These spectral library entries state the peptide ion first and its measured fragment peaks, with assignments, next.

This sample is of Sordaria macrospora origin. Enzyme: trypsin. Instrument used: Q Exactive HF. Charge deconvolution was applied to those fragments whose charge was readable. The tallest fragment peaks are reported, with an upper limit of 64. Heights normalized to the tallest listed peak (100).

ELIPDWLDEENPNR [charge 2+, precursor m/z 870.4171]
- m/z 120.081: 4
- m/z 129.103: 3
- m/z 136.076: 4
- m/z 147.113: 2
- m/z 155.081: 1
- m/z 159.092: 7 [Imm-W]
- m/z 169.134: 1
- m/z 173.128: 1
- m/z 175.119: 3 [y1]
- m/z 185.092: 3 [internal PD-CO]
- m/z 197.128: 4
- m/z 201.124: 4 [internal LD-CO]
- m/z 212.103: 1 [internal NP]
- m/z 213.087: 9 [internal PD]
- m/z 215.139: 25 [a2]
- m/z 225.123: 4 [b2-H2O]
- m/z 229.118: 3 [internal LD]
- m/z 243.134: 31 [b2]
- m/z 244.166: 2
- m/z 249.123: 1
- m/z 310.212: 1
- m/z 326.173: 2 [internal IPD]
- m/z 355.205: 1
- m/z 356.219: 2 [b3]
- m/z 365.183: 2
- m/z 371.172: 1
- m/z 383.191: 1
- m/z 386.214: 8 [y3]
- m/z 399.166: 12 [internal PDW]
- m/z 415.200: 1 [internal DWL]
- m/z 484.258: 3
- m/z 500.258: 7 [y4]
- m/z 512.249: 4 [internal IPDW]
- m/z 604.311: 1
- m/z 627.273: 4 [internal PDWLD]
- m/z 629.298: 7 [y5]
- m/z 689.407: 4
- m/z 689.899: 2
- m/z 740.344: 1
- m/z 752.387: 1
- m/z 758.343: 12 [y6]
- m/z 803.424: 3
- m/z 829.449: 1
- m/z 856.361: 2
- m/z 861.447: 2
- m/z 861.937: 2
- m/z 873.370: 23 [y7]
- m/z 885.366: 1
- m/z 902.486: 2
- m/z 986.453: 15 [y8]
- m/z 999.397: 1
- m/z 1105.572: 2
- m/z 1114.523: 2
- m/z 1150.589: 2
- m/z 1172.534: 18 [y9]
- m/z 1178.525: 3
- m/z 1287.561: 10 [y10]
- m/z 1366.592: 5 [y11-H2O]
- m/z 1384.613: 100 [y11]
- m/z 1497.688: 7 [y12]
- m/z 1738.876: 10
Match probability: 0.99

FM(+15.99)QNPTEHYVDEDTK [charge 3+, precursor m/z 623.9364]
- m/z 129.103: 31 [y1-H2O]
- m/z 130.087: 11 [y1-NH3]
- m/z 136.076: 9 [Imm-Y]
- m/z 147.113: 21 [y1]
- m/z 158.093: 3
- m/z 175.119: 3
- m/z 181.098: 3
- m/z 186.091: 3
- m/z 198.087: 4
- m/z 203.118: 12
- m/z 212.104: 5 [internal NP]
- m/z 214.086: 100
- m/z 226.082: 3
- m/z 230.150: 9 [y2-H2O]
- m/z 231.114: 18 [b2-CH4SO]
- m/z 243.109: 5 [internal QN]
- m/z 248.161: 67 [y2]
- m/z 276.100: 4 [internal M(+15.99)Q]
- m/z 295.111: 21 [b2]
- m/z 328.152: 4 [internal PTE]
- m/z 341.219: 5
- m/z 363.186: 9 [y3]
- m/z 390.148: 3
- m/z 406.171: 3
- m/z 464.216: 5
- m/z 474.220: 3 [y4-H2O]
- m/z 481.742: 3
- m/z 492.228: 9 [y4]
- m/z 517.259: 4
- m/z 537.215: 4 [b4]
- m/z 540.397: 5
- m/z 551.250: 3
- m/z 553.580: 4
- m/z 600.267: 3
- m/z 602.603: 3 [parent-CH4SO³⁺]
- m/z 602.945: 4
- m/z 607.260: 14 [y5]
- m/z 615.325: 5
- m/z 618.777: 3 [y10²⁺]
- m/z 628.277: 5
- m/z 656.637: 4
- m/z 658.291: 4 [y11-H2O²⁺]
- m/z 706.325: 24 [y6]
- m/z 716.314: 3
- m/z 721.858: 5
- m/z 759.292: 4
- m/z 779.343: 12 [y13-H2O²⁺]
- m/z 788.347: 5 [y13²⁺]
- m/z 825.417: 3
- m/z 829.860: 4
- m/z 842.374: 5
- m/z 855.374: 3
- m/z 869.392: 36 [y7]
- m/z 971.406: 3
- m/z 1006.447: 31 [y8]
- m/z 1086.438: 11
- m/z 1135.488: 4 [y9]
- m/z 1236.538: 5 [y10]
- m/z 1311.497: 7
- m/z 1315.556: 3
- m/z 1333.591: 66 [y11]
- m/z 1368.396: 4
- m/z 1447.634: 13 [y12]
- m/z 1558.660: 53 [y13-NH3]
Match probability: 0.99